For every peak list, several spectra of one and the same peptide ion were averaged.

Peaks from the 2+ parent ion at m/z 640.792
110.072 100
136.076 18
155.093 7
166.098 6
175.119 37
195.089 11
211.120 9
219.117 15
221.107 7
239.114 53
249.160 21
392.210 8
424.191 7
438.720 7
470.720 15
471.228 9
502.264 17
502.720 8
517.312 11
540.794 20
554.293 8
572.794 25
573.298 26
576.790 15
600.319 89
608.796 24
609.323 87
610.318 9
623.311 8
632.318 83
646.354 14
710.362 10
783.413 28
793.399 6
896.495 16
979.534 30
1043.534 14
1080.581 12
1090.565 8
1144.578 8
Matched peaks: immonium H = 110.072; y1 = 175.119; y5 = 573.298; precursor-64^2 = 608.796; a2 = 249.160; immonium Y = 136.076; y4 = 502.264; y8-64^2 = 470.720; y6 = 710.362; y8-64^2 iso1 = 471.228; y8^2 = 502.720; b3 = 424.191; y7-64 = 793.399
ID: YIM[Oxidation]M[Oxidation]HAPTER, 0.99
Modified residues: oxidation on M3 and oxidation on M4 | Elemental formula: C54H85N15O17S2 | Share of listed intensity explained: 33% | Source protein: ATP phosphoribosyltransferase (hisG, P60757) | Position in protein: 228-237

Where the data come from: The sample was taken from Escherichia coli. The experiment used HCD for fragmentation.